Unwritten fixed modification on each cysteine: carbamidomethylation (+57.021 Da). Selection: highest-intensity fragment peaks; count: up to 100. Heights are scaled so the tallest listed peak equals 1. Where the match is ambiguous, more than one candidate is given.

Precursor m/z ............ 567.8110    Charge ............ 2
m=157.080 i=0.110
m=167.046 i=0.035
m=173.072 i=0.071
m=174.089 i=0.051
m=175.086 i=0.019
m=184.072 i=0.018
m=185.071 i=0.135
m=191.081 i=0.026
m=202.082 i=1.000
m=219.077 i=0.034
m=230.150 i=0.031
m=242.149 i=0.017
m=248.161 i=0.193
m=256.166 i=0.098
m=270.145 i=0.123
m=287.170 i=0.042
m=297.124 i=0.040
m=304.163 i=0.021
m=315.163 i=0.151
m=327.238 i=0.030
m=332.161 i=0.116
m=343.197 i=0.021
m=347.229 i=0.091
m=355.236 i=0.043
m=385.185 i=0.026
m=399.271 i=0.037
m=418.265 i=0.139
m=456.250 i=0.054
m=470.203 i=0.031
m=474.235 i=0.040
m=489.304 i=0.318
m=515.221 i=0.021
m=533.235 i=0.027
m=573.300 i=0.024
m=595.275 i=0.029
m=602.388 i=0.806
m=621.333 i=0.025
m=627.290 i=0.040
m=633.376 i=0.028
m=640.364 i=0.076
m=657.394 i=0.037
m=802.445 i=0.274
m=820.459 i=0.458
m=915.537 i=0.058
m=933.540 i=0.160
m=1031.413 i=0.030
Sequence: SNIW[Dioxidation]LAAVTK (0.90)
Modifications: dioxidation on W4 | Formula: C51H83N13O16 | Cleavages seen: 7 of 9 | Residues whose order the peaks leave open: S1-N2, T9-K10
Assigned peaks: 174.089 = a(2), 184.072 = b(2)-H2O, 202.082 = b(2), 230.150 = y(2)-H2O, 242.149 = internal AAV, 248.161 = y(2), 256.166 = internal LAA, 287.170 = a(3), 304.163 = internal IW[Dioxidation]-CO, 315.163 = b(3), 332.161 = internal IW[Dioxidation], 343.197 = internal AAVT, 347.229 = y(3), 355.236 = internal LAAV, 418.265 = y(4), 474.235 = internal W[Dioxidation]LAA, 489.304 = y(5), 515.221 = b(4)-H2O, 533.235 = b(4), 602.388 = y(6), 802.445 = y(7)-H2O, 820.459 = y(7), 915.537 = y(8)-H2O, 933.540 = y(8)

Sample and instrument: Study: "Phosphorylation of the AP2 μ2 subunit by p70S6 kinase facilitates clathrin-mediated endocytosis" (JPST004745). Sample from Rattus rattus. The study asks whether p70S6 kinase phosphorylates the μ2 subunit (Ap2m1) of the endocytic adaptor complex AP2. Protease for the digest: trypsin. The instrument used was LTQ Orbitrap Elite.